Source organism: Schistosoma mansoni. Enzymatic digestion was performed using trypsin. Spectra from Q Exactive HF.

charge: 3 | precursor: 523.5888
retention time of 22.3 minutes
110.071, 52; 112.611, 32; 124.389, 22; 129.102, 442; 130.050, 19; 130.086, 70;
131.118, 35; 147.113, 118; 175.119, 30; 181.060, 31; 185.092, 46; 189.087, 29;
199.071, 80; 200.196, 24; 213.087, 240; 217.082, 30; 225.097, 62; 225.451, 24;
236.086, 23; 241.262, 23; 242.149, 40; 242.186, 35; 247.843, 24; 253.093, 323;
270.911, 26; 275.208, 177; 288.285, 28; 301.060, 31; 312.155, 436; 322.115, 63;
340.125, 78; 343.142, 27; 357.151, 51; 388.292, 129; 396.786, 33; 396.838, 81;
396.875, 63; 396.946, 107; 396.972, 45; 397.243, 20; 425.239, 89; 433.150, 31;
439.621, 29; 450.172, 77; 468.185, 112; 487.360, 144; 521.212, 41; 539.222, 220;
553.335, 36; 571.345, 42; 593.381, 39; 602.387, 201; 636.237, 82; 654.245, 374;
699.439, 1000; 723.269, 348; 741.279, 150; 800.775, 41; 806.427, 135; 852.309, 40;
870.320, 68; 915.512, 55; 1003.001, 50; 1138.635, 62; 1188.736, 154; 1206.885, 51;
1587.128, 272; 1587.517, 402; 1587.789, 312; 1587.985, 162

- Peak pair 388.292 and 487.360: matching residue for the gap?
  The spacing comes out at 99.068. That corresponds to valine (V), residue mass 99.068.

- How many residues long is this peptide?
  Residues: 14.

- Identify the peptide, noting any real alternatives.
  DHSQADSEPDVIKK
Confidence: firm, 99%

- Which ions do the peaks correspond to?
  y(6): 699.439
y(1)-H2O: 129.102
int(PDV): 312.155
b(6): 654.245
b(7)-H2O: 723.269
b(2): 253.093
int(PD): 213.087
b(5): 539.222
y(5): 602.387
y(2): 275.208
b(7): 741.279
y(4): 487.360
y(3): 388.292
y(1): 147.113
b(4): 468.185
int(PDVI): 425.239
b(6)-H2O: 636.237
int(SE-H2O): 199.071
b(3): 340.125
b(4)-H2O: 450.172
y(1)-NH3: 130.086
b(8): 870.320
b(3)-H2O: 322.115
a(2): 225.097
y(8): 915.512
immonium H: 110.071
int(PD-CO): 185.092
b(5)-H2O: 521.212
b(8)-H2O: 852.309
int(PDVIK): 553.335
int(IK): 242.186
int(SE): 217.082
int(SE-CO): 189.087

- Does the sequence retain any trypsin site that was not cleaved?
  The count is 1, after K13.